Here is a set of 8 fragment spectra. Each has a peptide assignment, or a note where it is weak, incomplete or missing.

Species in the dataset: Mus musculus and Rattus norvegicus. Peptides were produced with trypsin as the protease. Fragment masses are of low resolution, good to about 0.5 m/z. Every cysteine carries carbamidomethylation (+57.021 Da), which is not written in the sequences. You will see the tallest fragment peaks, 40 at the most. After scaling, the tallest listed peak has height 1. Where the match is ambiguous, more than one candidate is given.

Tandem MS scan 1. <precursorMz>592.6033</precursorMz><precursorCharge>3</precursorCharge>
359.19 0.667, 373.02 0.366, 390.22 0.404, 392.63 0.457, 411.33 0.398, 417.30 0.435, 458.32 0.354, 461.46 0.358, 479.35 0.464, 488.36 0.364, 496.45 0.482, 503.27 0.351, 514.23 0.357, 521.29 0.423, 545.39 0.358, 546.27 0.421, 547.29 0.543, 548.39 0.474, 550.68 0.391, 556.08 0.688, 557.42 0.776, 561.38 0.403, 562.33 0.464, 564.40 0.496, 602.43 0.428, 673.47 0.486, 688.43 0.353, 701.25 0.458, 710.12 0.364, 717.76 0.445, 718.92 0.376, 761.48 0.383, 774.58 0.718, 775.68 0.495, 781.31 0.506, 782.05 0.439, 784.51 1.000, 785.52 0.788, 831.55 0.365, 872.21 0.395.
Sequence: unknown

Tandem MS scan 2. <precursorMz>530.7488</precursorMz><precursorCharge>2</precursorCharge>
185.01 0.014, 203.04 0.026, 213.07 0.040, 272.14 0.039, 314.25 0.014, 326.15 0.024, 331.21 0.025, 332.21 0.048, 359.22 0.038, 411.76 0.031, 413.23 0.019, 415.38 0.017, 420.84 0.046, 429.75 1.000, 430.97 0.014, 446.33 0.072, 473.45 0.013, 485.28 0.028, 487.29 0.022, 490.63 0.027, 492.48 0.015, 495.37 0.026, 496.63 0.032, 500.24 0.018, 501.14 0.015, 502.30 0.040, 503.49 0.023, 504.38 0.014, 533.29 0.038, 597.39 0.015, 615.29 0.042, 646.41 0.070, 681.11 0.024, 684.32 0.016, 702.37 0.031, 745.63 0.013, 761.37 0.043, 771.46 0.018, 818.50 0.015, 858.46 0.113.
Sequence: SDPDLSSSPR, 0.99
Formula: C42H69N13O19 | Calculated mass: 1059.4833 Da | Share of listed intensity explained: 67% | Bond coverage: 6 of 9
Labelled peaks:
185.01 0.014 <?>, 203.04 0.026 <b2>, 213.07 0.040 <?>, 272.14 0.039 <?>, 314.25 0.014 <?>, 326.15 0.024 <?>, 331.21 0.025 <?>, 332.21 0.048 <?>, 359.22 0.038 <y3>, 411.76 0.031 <?>, 413.23 0.019 <?>, 415.38 0.017 <?>, 420.84 0.046 <?>, 429.75 1.000 <y8^2+>, 430.97 0.014 <?>, 446.33 0.072 <y4>, 473.45 0.013 <?>, 485.28 0.028 <?>, 487.29 0.022 <y9^2+>, 490.63 0.027 <?>, 492.48 0.015 <?>, 495.37 0.026 <?>, 496.63 0.032 <?>, 500.24 0.018 <?>, 501.14 0.015 <?>, 502.30 0.040 <?>, 503.49 0.023 <?>, 504.38 0.014 <?>, 533.29 0.038 <y5>, 597.39 0.015 <?>, 615.29 0.042 <b6>, 646.41 0.070 <y6>, 681.11 0.024 <?>, 684.32 0.016 <b7-H2O>, 702.37 0.031 <b7>, 745.63 0.013 <?>, 761.37 0.043 <?>, 771.46 0.018 <?>, 818.50 0.015 <?>, 858.46 0.113 <y8>.

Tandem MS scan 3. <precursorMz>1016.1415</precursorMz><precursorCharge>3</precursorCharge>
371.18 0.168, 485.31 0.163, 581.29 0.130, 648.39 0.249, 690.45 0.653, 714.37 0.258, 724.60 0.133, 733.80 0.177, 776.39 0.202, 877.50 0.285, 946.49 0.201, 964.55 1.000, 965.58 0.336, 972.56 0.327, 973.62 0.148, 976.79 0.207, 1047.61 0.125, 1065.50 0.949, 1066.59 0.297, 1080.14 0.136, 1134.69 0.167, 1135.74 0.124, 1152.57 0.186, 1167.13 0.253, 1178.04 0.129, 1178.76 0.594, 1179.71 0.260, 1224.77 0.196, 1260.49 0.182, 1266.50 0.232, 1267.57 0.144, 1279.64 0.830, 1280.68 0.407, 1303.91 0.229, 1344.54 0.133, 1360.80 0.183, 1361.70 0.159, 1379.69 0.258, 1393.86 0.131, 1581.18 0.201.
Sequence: no confident match

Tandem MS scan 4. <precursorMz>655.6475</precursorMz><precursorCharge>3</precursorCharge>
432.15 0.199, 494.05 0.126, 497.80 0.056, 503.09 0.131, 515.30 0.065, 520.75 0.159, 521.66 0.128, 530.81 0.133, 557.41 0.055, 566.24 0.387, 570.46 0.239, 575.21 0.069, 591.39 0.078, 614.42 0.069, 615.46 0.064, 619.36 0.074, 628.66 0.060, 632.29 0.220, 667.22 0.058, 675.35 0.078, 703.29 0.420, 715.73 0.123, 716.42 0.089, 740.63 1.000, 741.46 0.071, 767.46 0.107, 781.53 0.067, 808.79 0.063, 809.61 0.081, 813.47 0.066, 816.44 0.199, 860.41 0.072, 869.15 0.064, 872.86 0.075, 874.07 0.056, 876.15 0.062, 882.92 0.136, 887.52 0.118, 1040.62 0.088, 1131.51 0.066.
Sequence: [Acetyl]-M[Oxidation]RDGGGHGPEPLSAPVSSR, 0.55
Labelled peaks:
432.15 0.199 <?>, 494.05 0.126 <?>, 497.80 0.056 <?>, 503.09 0.131 <?>, 515.30 0.065 <?>, 520.75 0.159 <?>, 521.66 0.128 <?>, 530.81 0.133 <?>, 557.41 0.055 <?>, 566.24 0.387 <b11-H2O^2+>, 570.46 0.239 <y11^2+>, 575.21 0.069 <?>, 591.39 0.078 <?>, 614.42 0.069 <?>, 615.46 0.064 <?>, 619.36 0.074 <?>, 628.66 0.060 <?>, 632.29 0.220 <b6>, 667.22 0.058 <?>, 675.35 0.078 <b13^2+>, 703.29 0.420 <y7>, 715.73 0.123 <?>, 716.42 0.089 <?>, 740.63 1.000 <?>, 741.46 0.071 <?>, 767.46 0.107 <?>, 781.53 0.067 <?>, 808.79 0.063 <b16^2+>, 809.61 0.081 <?>, 813.47 0.066 <?>, 816.44 0.199 <y8>, 860.41 0.072 <?>, 869.15 0.064 <?>, 872.86 0.075 <?>, 874.07 0.056 <?>, 876.15 0.062 <?>, 882.92 0.136 <?>, 887.52 0.118 <?>, 1040.62 0.088 <?>, 1131.51 0.066 <b11-H2O>.

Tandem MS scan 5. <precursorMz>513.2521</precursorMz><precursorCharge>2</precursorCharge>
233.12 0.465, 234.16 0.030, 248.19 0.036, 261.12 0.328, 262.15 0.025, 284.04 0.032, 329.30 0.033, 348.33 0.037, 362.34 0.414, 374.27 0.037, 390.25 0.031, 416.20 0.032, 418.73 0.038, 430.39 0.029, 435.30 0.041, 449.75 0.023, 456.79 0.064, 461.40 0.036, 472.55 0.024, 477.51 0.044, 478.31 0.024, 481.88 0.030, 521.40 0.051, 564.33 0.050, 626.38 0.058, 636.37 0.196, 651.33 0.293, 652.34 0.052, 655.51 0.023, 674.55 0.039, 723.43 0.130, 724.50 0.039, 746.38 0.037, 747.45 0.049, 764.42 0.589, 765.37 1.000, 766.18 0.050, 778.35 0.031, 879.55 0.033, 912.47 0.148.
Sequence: MEIMMSRK, 0.85
Formula: C41H76N12O12S3 | Calculated mass: 1024.4868 Da | Share of listed intensity explained: 51% | Bond coverage: 6 of 7
Labelled peaks:
233.12 0.465 <a2>, 234.16 0.030 <?>, 248.19 0.036 <?>, 261.12 0.328 <b2>, 262.15 0.025 <?>, 284.04 0.032 <?>, 329.30 0.033 <?>, 348.33 0.037 <?>, 362.34 0.414 <?>, 374.27 0.037 <b3>, 390.25 0.031 <y3>, 416.20 0.032 <?>, 418.73 0.038 <?>, 430.39 0.029 <?>, 435.30 0.041 <?>, 449.75 0.023 <?>, 456.79 0.064 <?>, 461.40 0.036 <?>, 472.55 0.024 <?>, 477.51 0.044 <?>, 478.31 0.024 <?>, 481.88 0.030 <?>, 521.40 0.051 <y4>, 564.33 0.050 <?>, 626.38 0.058 <?>, 636.37 0.196 <b5>, 651.33 0.293 <?>, 652.34 0.052 <?>, 655.51 0.023 <?>, 674.55 0.039 <?>, 723.43 0.130 <b6>, 724.50 0.039 <b6 isotope>, 746.38 0.037 <?>, 747.45 0.049 <y6-H2O>, 764.42 0.589 <?>, 765.37 1.000 <y6>, 766.18 0.050 <y6 isotope>, 778.35 0.031 <?>, 879.55 0.033 <b7>, 912.47 0.148 <?>.

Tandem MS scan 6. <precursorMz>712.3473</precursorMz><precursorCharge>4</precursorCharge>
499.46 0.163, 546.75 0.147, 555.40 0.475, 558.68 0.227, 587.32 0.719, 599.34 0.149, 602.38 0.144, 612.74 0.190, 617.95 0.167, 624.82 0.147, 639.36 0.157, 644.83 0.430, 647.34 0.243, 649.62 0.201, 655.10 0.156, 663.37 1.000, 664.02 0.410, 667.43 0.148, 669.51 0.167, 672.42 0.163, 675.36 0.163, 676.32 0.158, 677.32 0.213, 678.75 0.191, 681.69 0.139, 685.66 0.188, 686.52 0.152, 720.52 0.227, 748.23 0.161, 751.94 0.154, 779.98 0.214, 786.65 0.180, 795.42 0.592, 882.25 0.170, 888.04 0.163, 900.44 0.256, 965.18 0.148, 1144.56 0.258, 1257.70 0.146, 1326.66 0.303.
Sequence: MLSGGFGYSPFLSITDGNM[Oxidation]PATRPASR, 0.90
Formula: C124H192N34O39S2 | Calculated mass: 2845.3527 Da | Share of listed intensity explained: 41% | Bond coverage: 7 of 26
Labelled peaks:
499.46 0.163 <?>, 546.75 0.147 <?>, 555.40 0.475 <?>, 558.68 0.227 <?>, 587.32 0.719 <y11^2+>, 599.34 0.149 <?>, 602.38 0.144 <?>, 612.74 0.190 <?>, 617.95 0.167 <?>, 624.82 0.147 <?>, 639.36 0.157 <?>, 644.83 0.430 <y12^2+>, 647.34 0.243 <?>, 649.62 0.201 <?>, 655.10 0.156 <?>, 663.37 1.000 <?>, 664.02 0.410 <b13-H2O^2+>, 667.43 0.148 <?>, 669.51 0.167 <?>, 672.42 0.163 <?>, 675.36 0.163 <?>, 676.32 0.158 <?>, 677.32 0.213 <?>, 678.75 0.191 <y19^3+>, 681.69 0.139 <?>, 685.66 0.188 <?>, 686.52 0.152 <?>, 720.52 0.227 <b14-H2O^2+>, 748.23 0.161 <?>, 751.94 0.154 <y14^2+>, 779.98 0.214 <b15^2+>, 786.65 0.180 <?>, 795.42 0.592 <y15^2+>, 882.25 0.170 <?>, 888.04 0.163 <?>, 900.44 0.256 <b9>, 965.18 0.148 <y18-H2O^2+>, 1144.56 0.258 <b11>, 1257.70 0.146 <b24^2+ or b12>, 1326.66 0.303 <b13-H2O>.

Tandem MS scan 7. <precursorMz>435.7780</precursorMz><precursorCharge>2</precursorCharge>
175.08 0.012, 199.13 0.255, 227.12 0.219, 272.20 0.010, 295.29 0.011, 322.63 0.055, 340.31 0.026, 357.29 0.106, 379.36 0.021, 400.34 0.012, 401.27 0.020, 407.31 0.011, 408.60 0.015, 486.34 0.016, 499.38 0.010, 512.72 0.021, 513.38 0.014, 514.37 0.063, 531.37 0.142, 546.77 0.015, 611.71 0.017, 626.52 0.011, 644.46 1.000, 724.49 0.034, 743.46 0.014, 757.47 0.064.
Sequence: unknown

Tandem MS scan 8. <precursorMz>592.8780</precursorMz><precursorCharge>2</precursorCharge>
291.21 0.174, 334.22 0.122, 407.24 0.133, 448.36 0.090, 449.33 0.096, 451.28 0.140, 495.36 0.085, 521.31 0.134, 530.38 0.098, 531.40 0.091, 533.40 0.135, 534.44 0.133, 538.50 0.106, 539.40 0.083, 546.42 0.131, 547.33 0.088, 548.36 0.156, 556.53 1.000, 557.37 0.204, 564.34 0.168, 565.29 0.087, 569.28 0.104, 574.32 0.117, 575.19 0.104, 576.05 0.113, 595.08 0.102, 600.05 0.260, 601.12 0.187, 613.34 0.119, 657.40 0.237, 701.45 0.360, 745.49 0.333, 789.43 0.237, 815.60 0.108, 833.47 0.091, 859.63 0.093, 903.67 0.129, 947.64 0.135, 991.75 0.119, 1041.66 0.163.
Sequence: not identified